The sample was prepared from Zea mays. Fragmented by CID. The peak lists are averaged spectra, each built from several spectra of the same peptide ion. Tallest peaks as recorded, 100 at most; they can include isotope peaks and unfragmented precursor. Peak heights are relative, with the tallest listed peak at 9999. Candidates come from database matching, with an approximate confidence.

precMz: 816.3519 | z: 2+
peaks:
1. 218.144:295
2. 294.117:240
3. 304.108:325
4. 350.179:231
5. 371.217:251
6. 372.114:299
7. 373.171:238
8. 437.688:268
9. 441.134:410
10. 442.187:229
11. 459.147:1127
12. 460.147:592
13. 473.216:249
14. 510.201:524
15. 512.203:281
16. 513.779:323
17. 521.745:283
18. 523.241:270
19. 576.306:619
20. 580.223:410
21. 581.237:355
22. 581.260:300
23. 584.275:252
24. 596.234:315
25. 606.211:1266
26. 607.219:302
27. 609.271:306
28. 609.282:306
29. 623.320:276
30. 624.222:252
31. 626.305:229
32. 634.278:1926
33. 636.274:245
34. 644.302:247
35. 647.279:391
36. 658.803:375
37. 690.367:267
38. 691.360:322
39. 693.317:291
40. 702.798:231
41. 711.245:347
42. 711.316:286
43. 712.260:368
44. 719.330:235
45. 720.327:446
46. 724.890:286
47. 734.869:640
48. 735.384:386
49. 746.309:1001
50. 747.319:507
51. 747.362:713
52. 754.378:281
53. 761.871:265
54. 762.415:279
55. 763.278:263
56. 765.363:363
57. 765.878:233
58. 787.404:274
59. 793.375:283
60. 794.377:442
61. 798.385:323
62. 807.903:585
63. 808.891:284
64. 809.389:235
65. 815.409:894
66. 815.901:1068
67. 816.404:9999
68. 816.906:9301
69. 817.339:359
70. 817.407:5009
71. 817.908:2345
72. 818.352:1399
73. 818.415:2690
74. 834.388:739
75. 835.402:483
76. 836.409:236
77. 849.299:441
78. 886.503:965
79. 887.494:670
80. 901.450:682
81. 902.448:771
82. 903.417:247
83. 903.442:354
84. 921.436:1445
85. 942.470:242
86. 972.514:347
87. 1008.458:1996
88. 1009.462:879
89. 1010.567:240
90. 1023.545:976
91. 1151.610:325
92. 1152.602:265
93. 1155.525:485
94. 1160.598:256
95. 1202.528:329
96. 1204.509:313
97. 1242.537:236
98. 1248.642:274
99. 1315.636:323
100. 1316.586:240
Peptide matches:
  [Acetyl]-MESSFSSSLGNNSSR, probability 99%
Mods: acetylation on the N-terminus
Theoretical neutral mass: 1630.6893 Da
Matched intensity: 19%
Backbone bonds with an ion: 7 of 14
Order not fixed by the main ion series: M1-S3, G10-R15
Annotated peaks: 634.278 -> y6, 747.362 -> y7, 834.388 -> y8, 921.436 -> y9, 1008.458 -> y10, 1155.525 -> y11, 1242.537 -> y12, 624.222 -> b5, 711.245 -> b6, 903.417 -> y9-H2O, 372.114 -> b3-H2O, 459.147 -> b4-H2O, 606.211 -> b5-H2O, 596.234 -> a5, 304.108 -> internal ESS, 460.147 -> b4-H2O iso1, 607.219 -> b5-H2O iso1, 835.402 -> y8 iso1, 836.409 -> y8 iso2, 1009.462 -> y10 iso1